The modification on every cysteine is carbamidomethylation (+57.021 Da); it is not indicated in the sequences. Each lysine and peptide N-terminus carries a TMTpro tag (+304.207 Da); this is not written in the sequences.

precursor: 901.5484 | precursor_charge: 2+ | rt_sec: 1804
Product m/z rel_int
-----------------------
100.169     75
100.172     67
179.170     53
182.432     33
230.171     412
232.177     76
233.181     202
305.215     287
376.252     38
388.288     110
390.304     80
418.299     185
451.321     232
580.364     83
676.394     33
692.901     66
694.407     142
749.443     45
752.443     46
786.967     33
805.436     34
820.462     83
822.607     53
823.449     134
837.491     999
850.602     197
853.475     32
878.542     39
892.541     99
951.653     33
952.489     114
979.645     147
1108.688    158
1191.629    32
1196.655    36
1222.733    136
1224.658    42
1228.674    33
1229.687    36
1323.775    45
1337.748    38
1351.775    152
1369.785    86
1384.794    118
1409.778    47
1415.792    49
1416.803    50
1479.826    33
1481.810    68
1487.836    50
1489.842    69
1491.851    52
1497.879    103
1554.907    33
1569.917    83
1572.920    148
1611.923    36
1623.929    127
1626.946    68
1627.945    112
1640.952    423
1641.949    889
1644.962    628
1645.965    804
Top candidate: LKEENEK [70%]; alternatively IKEENEK [25%]
Measured neutral mass: 1801.082 Da
Fragment ions (first sequence): 305.215 = intact tag, 390.304 = a1, 418.299 = b1, 451.321 = y1, 580.364 = y2, 676.394 = b6++, 692.901 = y6++, 694.407 = y3, 805.436 = y4-H2O, 822.607 = a2, 823.449 = y4, 850.602 = b2, 892.541 = p-H2O++, 951.653 = a3, 952.489 = y5, 979.645 = b3, 1108.688 = b4, 1222.733 = b5, 1323.775 = a6, 1351.775 = b6, 1384.794 = y6

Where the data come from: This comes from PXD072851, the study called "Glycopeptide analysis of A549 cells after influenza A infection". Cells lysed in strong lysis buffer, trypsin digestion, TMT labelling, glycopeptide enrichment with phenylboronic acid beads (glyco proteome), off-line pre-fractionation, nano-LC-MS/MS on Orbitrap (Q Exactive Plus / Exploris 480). Digestion protease: trypsin. Fragmentation technique: HCD.